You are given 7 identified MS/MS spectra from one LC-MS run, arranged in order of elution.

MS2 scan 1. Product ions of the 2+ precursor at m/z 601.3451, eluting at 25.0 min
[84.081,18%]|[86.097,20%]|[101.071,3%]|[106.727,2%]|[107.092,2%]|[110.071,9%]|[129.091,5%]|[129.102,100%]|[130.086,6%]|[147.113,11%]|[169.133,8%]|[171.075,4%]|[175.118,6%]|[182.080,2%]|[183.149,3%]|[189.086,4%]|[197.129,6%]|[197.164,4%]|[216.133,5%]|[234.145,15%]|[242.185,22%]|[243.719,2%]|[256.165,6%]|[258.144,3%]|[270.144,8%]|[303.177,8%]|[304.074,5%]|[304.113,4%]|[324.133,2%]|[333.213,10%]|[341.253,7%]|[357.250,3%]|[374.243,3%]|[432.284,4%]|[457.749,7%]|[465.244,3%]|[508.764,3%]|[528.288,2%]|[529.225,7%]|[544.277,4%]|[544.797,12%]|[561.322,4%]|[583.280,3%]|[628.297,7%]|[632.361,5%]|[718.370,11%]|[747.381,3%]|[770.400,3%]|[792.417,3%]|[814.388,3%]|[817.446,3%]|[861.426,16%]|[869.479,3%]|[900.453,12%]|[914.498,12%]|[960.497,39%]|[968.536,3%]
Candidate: LKVNDAEVVSK - 99%
Calculated monoisotopic mass: 1200.6714 Da
Peak assignments:
[84.081,18%] immonium K-NH3|[86.097,20%] immonium L/I|[101.071,3%] ?|[106.727,2%] ?|[107.092,2%] ?|[110.071,9%] ?|[129.091,5%] ?|[129.102,100%] y1-H2O|[130.086,6%] y1-NH3|[147.113,11%] y1|[169.133,8%] ?|[171.075,4%] ?|[175.118,6%] ?|[182.080,2%] ?|[183.149,3%] ?|[189.086,4%] ?|[197.129,6%] ?|[197.164,4%] ?|[216.133,5%] y2-H2O|[234.145,15%] y2|[242.185,22%] b2|[243.719,2%] ?|[256.165,6%] ?|[258.144,3%] ?|[270.144,8%] ?|[303.177,8%] ?|[304.074,5%] ?|[304.113,4%] ?|[324.133,2%] ?|[333.213,10%] y3|[341.253,7%] b3|[357.250,3%] ?|[374.243,3%] ?|[432.284,4%] y4|[457.749,7%] ?|[465.244,3%] ?|[508.764,3%] ?|[528.288,2%] b10++|[529.225,7%] ?|[544.277,4%] ?|[544.797,12%] y10++|[561.322,4%] y5|[583.280,3%] ?|[628.297,7%] ?|[632.361,5%] y6|[718.370,11%] ?|[747.381,3%] y7|[770.400,3%] b7|[792.417,3%] ?|[814.388,3%] ?|[817.446,3%] ?|[861.426,16%] y8|[869.479,3%] b8|[900.453,12%] ?|[914.498,12%] ?|[960.497,39%] y9|[968.536,3%] b9

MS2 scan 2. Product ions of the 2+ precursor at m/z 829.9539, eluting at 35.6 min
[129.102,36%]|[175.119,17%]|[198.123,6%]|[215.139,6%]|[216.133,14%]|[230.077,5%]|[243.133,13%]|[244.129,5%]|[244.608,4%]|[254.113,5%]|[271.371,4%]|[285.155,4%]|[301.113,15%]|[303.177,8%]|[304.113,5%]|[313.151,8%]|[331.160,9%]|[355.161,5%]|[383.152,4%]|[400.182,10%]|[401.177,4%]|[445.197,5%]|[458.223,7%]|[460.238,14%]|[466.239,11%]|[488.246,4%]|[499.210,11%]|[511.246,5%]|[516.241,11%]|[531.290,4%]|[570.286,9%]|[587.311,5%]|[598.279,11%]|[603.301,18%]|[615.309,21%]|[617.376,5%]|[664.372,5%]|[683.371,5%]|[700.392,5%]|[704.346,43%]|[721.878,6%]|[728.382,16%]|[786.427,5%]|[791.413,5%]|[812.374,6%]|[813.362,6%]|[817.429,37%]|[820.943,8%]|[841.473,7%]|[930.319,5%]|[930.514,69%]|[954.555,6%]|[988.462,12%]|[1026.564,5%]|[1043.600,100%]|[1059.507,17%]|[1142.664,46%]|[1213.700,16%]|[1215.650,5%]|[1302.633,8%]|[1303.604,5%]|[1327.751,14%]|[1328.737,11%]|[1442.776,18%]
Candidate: SKDNAVILITHYQR picked at isotope +1 - 99%
Calculated monoisotopic mass: 1656.8948 Da; Source protein: Fe-S cluster assembly ATP-binding protein (SAMN05192540_1273, A0A1H4LDJ5)
Peak assignments:
[129.102,36%] ?|[175.119,17%] y1|[198.123,6%] b2-H2O|[215.139,6%] internal IT|[216.133,14%] b2|[230.077,5%] internal DN|[243.133,13%] ?|[244.129,5%] internal KD|[244.608,4%] ?|[254.113,5%] ?|[271.371,4%] ?|[285.155,4%] internal NAV|[301.113,15%] internal DNA|[303.177,8%] y2|[304.113,5%] ?|[313.151,8%] b3-H2O|[331.160,9%] b3|[355.161,5%] ?|[383.152,4%] ?|[400.182,10%] internal DNAV|[401.177,4%] ?|[445.197,5%] b4|[458.223,7%] ?|[460.238,14%] ?|[466.239,11%] y3|[488.246,4%] a5|[499.210,11%] b5-NH3|[511.246,5%] ?|[516.241,11%] b5|[531.290,4%] ?|[570.286,9%] ?|[587.311,5%] a6|[598.279,11%] b6-NH3|[603.301,18%] y4|[615.309,21%] b6|[617.376,5%] ?|[664.372,5%] y11++|[683.371,5%] ?|[700.392,5%] a7|[704.346,43%] y5|[721.878,6%] ?|[728.382,16%] b7|[786.427,5%] ?|[791.413,5%] ?|[812.374,6%] ?|[813.362,6%] ?|[817.429,37%] y6|[820.943,8%] precursor-NH3++|[841.473,7%] b8|[930.319,5%] ?|[930.514,69%] y7|[954.555,6%] b9|[988.462,12%] ?|[1026.564,5%] y8-NH3|[1043.600,100%] y8|[1059.507,17%] ?|[1142.664,46%] y9|[1213.700,16%] y10|[1215.650,5%] ?|[1302.633,8%] ?|[1303.604,5%] ?|[1327.751,14%] y11|[1328.737,11%] ?|[1442.776,18%] y12

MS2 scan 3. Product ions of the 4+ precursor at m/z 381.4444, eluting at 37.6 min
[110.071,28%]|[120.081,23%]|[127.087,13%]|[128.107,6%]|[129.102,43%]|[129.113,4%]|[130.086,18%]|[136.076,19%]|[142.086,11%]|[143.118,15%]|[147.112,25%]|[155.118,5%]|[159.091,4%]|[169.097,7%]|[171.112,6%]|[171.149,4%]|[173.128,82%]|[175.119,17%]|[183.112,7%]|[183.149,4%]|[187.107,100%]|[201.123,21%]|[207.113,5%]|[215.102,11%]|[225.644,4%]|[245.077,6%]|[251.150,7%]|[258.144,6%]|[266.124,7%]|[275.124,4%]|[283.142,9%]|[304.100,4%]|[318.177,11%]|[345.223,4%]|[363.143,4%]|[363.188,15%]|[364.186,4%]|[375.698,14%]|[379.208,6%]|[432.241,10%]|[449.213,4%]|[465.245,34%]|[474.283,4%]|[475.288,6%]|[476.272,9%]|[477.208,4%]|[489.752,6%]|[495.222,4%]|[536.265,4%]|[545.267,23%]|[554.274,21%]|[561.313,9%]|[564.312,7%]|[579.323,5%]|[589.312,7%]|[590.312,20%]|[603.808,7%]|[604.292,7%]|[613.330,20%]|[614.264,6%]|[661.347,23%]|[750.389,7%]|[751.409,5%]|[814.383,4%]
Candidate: DVTVEDLHHISEK picked at isotope +1 - 99%
Calculated monoisotopic mass: 1520.7471 Da
Peak assignments:
[110.071,28%] immonium H|[120.081,23%] ?|[127.087,13%] ?|[128.107,6%] ?|[129.102,43%] y1-H2O|[129.113,4%] ?|[130.086,18%] y1-NH3|[136.076,19%] ?|[142.086,11%] ?|[143.118,15%] ?|[147.112,25%] y1|[155.118,5%] ?|[159.091,4%] ?|[169.097,7%] ?|[171.112,6%] ?|[171.149,4%] ?|[173.128,82%] ?|[175.119,17%] ?|[183.112,7%] ?|[183.149,4%] ?|[187.107,100%] a2|[201.123,21%] ?|[207.113,5%] ?|[215.102,11%] b2|[225.644,4%] ?|[245.077,6%] ?|[251.150,7%] ?|[258.144,6%] y2-H2O|[266.124,7%] ?|[275.124,4%] ?|[283.142,9%] ?|[304.100,4%] ?|[318.177,11%] ?|[345.223,4%] ?|[363.143,4%] ?|[363.188,15%] y3|[364.186,4%] ?|[375.698,14%] y6++|[379.208,6%] ?|[432.241,10%] y7++|[449.213,4%] ?|[465.245,34%] ?|[474.283,4%] ?|[475.288,6%] ?|[476.272,9%] y4|[477.208,4%] ?|[489.752,6%] y8++|[495.222,4%] internal EDLH|[536.265,4%] ?|[545.267,23%] y9-H2O++|[554.274,21%] y9++|[561.313,9%] ?|[564.312,7%] ?|[579.323,5%] ?|[589.312,7%] ?|[590.312,20%] ?|[603.808,7%] y10++|[604.292,7%] ?|[613.330,20%] y5|[614.264,6%] ?|[661.347,23%] ?|[750.389,7%] y6|[751.409,5%] ?|[814.383,4%] ?

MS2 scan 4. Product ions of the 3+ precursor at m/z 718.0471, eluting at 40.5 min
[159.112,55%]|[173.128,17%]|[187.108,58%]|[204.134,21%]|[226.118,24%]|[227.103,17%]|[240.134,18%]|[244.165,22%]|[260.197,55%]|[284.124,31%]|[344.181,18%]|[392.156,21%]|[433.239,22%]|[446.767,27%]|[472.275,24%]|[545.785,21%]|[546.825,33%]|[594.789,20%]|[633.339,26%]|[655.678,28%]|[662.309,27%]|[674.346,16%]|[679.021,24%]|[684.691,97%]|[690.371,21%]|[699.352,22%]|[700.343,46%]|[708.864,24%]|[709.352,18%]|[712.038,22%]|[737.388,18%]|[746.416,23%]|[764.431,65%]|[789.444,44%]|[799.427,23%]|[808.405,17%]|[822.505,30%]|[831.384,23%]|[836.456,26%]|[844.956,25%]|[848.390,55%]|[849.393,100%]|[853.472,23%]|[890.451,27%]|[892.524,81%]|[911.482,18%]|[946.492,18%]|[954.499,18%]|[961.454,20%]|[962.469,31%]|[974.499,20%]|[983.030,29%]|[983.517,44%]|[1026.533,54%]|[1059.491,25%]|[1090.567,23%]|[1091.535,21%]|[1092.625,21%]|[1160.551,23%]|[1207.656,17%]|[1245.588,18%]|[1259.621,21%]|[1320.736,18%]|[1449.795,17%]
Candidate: VSGSDQKELDTVKNNYLIK picked at isotope +1 - 99%
Calculated monoisotopic mass: 2150.1219 Da; Source protein: DUF2853 domain-containing protein (SAMN05192540_2597, A0A1H4QJM1)
Peak assignments:
[159.112,55%] a2|[173.128,17%] ?|[187.108,58%] b2|[204.134,21%] ?|[226.118,24%] b3-H2O|[227.103,17%] ?|[240.134,18%] ?|[244.165,22%] ?|[260.197,55%] y2|[284.124,31%] ?|[344.181,18%] ?|[392.156,21%] internal NNY|[433.239,22%] ?|[446.767,27%] y7++|[472.275,24%] ?|[545.785,21%] ?|[546.825,33%] y9++|[594.789,20%] ?|[633.339,26%] ?|[655.678,28%] y17+++|[662.309,27%] ?|[674.346,16%] ?|[679.021,24%] ?|[684.691,97%] y18+++|[690.371,21%] ?|[699.352,22%] ?|[700.343,46%] ?|[708.864,24%] ?|[709.352,18%] ?|[712.038,22%] precursor-NH3+++|[737.388,18%] ?|[746.416,23%] ?|[764.431,65%] y6|[789.444,44%] y13++|[799.427,23%] ?|[808.405,17%] b15++|[822.505,30%] ?|[831.384,23%] b8|[836.456,26%] ?|[844.956,25%] y14-NH3++|[848.390,55%] ?|[849.393,100%] ?|[853.472,23%] y14++|[890.451,27%] ?|[892.524,81%] y7|[911.482,18%] ?|[946.492,18%] b17++|[954.499,18%] y16++|[961.454,20%] ?|[962.469,31%] ?|[974.499,20%] y17-NH3++|[983.030,29%] y17++|[983.517,44%] ?|[1026.533,54%] y18++|[1059.491,25%] b10|[1090.567,23%] ?|[1091.535,21%] ?|[1092.625,21%] y9|[1160.551,23%] b11|[1207.656,17%] y10|[1245.588,18%] ?|[1259.621,21%] b12|[1320.736,18%] y11|[1449.795,17%] y12

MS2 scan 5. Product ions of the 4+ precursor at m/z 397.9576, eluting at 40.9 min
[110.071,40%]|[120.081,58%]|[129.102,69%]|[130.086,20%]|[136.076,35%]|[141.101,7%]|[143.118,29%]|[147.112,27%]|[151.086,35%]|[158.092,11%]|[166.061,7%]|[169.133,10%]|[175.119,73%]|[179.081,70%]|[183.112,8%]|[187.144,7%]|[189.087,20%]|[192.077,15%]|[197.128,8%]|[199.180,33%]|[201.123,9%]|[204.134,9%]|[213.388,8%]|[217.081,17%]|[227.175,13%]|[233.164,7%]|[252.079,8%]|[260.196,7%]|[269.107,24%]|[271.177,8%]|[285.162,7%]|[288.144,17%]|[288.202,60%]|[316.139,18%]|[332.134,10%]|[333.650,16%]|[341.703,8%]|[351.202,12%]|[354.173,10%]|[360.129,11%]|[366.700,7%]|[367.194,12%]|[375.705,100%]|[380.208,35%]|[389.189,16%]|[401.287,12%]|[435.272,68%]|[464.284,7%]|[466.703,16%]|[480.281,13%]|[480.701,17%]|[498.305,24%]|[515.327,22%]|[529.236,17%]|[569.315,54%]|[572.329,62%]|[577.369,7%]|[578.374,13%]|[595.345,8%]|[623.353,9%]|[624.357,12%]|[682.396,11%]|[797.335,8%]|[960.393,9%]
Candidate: MHAGREDYINILR picked at isotope +1 - 99%
Calculated monoisotopic mass: 1586.7987 Da
Peak assignments:
[110.071,40%] immonium H|[120.081,58%] ?|[129.102,69%] ?|[130.086,20%] ?|[136.076,35%] immonium Y|[141.101,7%] ?|[143.118,29%] ?|[147.112,27%] ?|[151.086,35%] ?|[158.092,11%] y1-NH3|[166.061,7%] ?|[169.133,10%] ?|[175.119,73%] y1|[179.081,70%] ?|[183.112,8%] ?|[187.144,7%] ?|[189.087,20%] ?|[192.077,15%] ?|[197.128,8%] ?|[199.180,33%] ?|[201.123,9%] ?|[204.134,9%] ?|[213.388,8%] ?|[217.081,17%] ?|[227.175,13%] ?|[233.164,7%] ?|[252.079,8%] ?|[260.196,7%] ?|[269.107,24%] b2|[271.177,8%] y2-NH3|[285.162,7%] ?|[288.144,17%] ?|[288.202,60%] y2|[316.139,18%] ?|[332.134,10%] ?|[333.650,16%] ?|[341.703,8%] ?|[351.202,12%] ?|[354.173,10%] ?|[360.129,11%] ?|[366.700,7%] ?|[367.194,12%] ?|[375.705,100%] ?|[380.208,35%] ?|[389.189,16%] ?|[401.287,12%] y3|[435.272,68%] ?|[464.284,7%] ?|[466.703,16%] ?|[480.281,13%] ?|[480.701,17%] b8++|[498.305,24%] y4-NH3|[515.327,22%] y4|[529.236,17%] ?|[569.315,54%] ?|[572.329,62%] ?|[577.369,7%] ?|[578.374,13%] ?|[595.345,8%] ?|[623.353,9%] ?|[624.357,12%] ?|[682.396,11%] ?|[797.335,8%] b7|[960.393,9%] b8

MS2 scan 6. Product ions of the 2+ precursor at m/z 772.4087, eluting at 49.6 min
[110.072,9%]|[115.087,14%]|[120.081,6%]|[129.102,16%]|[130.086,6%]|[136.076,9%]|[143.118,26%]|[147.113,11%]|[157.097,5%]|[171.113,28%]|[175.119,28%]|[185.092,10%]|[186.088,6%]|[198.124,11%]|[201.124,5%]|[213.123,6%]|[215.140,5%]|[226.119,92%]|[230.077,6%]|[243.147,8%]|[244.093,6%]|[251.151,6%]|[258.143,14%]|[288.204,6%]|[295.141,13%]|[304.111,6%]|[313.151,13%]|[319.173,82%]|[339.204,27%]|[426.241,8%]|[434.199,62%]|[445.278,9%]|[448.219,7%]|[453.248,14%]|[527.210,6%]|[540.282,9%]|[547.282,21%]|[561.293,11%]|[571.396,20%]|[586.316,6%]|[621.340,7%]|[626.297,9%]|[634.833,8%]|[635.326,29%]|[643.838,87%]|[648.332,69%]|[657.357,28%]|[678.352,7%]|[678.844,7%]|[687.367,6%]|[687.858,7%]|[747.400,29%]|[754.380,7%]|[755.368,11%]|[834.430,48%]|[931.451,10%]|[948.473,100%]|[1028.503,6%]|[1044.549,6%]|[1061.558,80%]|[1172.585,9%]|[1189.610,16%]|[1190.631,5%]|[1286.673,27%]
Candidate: GLSPQLNSVTLN(+0.98)GSR - 99%
Calculated monoisotopic mass: 1542.8002 Da
Peak assignments:
[110.072,9%] ?|[115.087,14%] ?|[120.081,6%] ?|[129.102,16%] ?|[130.086,6%] ?|[136.076,9%] ?|[143.118,26%] a2|[147.113,11%] ?|[157.097,5%] internal SP-CO|[171.113,28%] b2|[175.119,28%] y1|[185.092,10%] internal SP|[186.088,6%] ?|[198.124,11%] internal PQ-CO|[201.124,5%] internal LS|[213.123,6%] ?|[215.140,5%] internal TL|[226.119,92%] internal PQ|[230.077,6%] ?|[243.147,8%] ?|[244.093,6%] ?|[251.151,6%] ?|[258.143,14%] b3|[288.204,6%] ?|[295.141,13%] internal SPQ-H2O|[304.111,6%] ?|[313.151,13%] internal SPQ|[319.173,82%] y3|[339.204,27%] internal PQL|[426.241,8%] ?|[434.199,62%] y4|[445.278,9%] ?|[448.219,7%] ?|[453.248,14%] internal PQLN|[527.210,6%] ?|[540.282,9%] ?|[547.282,21%] y5|[561.293,11%] ?|[571.396,20%] ?|[586.316,6%] ?|[621.340,7%] ?|[626.297,9%] ?|[634.833,8%] y12-H2O++|[635.326,29%] y12-NH3++|[643.838,87%] y12++|[648.332,69%] y6|[657.357,28%] ?|[678.352,7%] y13-H2O++|[678.844,7%] y13-NH3++|[687.367,6%] ?|[687.858,7%] ?|[747.400,29%] y7|[754.380,7%] ?|[755.368,11%] ?|[834.430,48%] y8|[931.451,10%] y9-NH3|[948.473,100%] y9|[1028.503,6%] ?|[1044.549,6%] ?|[1061.558,80%] y10|[1172.585,9%] y11-NH3|[1189.610,16%] y11|[1190.631,5%] ?|[1286.673,27%] y12

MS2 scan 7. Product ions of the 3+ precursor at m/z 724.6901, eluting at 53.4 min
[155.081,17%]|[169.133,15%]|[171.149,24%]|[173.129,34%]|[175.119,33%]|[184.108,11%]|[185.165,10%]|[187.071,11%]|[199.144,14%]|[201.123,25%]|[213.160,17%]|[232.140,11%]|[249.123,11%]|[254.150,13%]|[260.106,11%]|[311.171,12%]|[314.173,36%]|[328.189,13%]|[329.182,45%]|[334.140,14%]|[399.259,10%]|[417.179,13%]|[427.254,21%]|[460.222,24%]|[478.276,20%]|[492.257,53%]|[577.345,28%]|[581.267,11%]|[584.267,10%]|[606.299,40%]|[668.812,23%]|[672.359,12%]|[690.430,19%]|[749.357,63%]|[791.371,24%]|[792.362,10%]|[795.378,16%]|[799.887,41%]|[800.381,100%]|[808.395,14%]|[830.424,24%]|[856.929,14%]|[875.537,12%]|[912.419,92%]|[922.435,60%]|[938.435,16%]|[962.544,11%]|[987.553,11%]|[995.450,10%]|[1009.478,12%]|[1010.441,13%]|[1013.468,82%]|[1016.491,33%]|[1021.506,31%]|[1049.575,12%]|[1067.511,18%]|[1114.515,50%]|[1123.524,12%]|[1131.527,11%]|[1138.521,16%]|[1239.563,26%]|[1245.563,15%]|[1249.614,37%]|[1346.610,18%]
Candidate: SLQMLPGVTNN(+0.98)GEGTGGFHVR - 95%
Calculated monoisotopic mass: 2171.0430 Da
Peak assignments:
[155.081,17%] ?|[169.133,15%] ?|[171.149,24%] ?|[173.129,34%] a2|[175.119,33%] y1|[184.108,11%] ?|[185.165,10%] ?|[187.071,11%] ?|[199.144,14%] ?|[201.123,25%] b2|[213.160,17%] ?|[232.140,11%] ?|[249.123,11%] ?|[254.150,13%] internal PGV|[260.106,11%] ?|[311.171,12%] b3-H2O|[314.173,36%] ?|[328.189,13%] ?|[329.182,45%] b3|[334.140,14%] ?|[399.259,10%] ?|[417.179,13%] ?|[427.254,21%] ?|[460.222,24%] b4|[478.276,20%] ?|[492.257,53%] ?|[577.345,28%] ?|[581.267,11%] ?|[584.267,10%] internal PGVTNN(+0.98)|[606.299,40%] ?|[668.812,23%] ?|[672.359,12%] y6|[690.430,19%] ?|[749.357,63%] ?|[791.371,24%] y16-H2O++|[792.362,10%] ?|[795.378,16%] ?|[799.887,41%] ?|[800.381,100%] y16++|[808.395,14%] ?|[830.424,24%] y8|[856.929,14%] y17++|[875.537,12%] ?|[912.419,92%] ?|[922.435,60%] y18++|[938.435,16%] ?|[962.544,11%] ?|[987.553,11%] ?|[995.450,10%] ?|[1009.478,12%] ?|[1010.441,13%] ?|[1013.468,82%] ?|[1016.491,33%] y10|[1021.506,31%] ?|[1049.575,12%] ?|[1067.511,18%] ?|[1114.515,50%] ?|[1123.524,12%] ?|[1131.527,11%] y11|[1138.521,16%] ?|[1239.563,26%] ?|[1245.563,15%] y12|[1249.614,37%] ?|[1346.610,18%] y13

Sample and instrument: The sample analysed here came from Maribacter sp. MAR_2009_72. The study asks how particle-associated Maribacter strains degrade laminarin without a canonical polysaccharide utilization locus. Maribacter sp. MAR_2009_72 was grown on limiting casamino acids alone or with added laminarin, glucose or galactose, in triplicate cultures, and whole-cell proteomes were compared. The sample: strain: MAR_2009_72 (DSM 29384); material: cells; medium: HaHa_100V with 0.3 g/L casamino acids; treatment: galactose; dose: 2 g/L; time: harvest at OD600 0.25. Protein digestion was performed with trypsin. Run on Q Exactive HF, fragmented with HCD.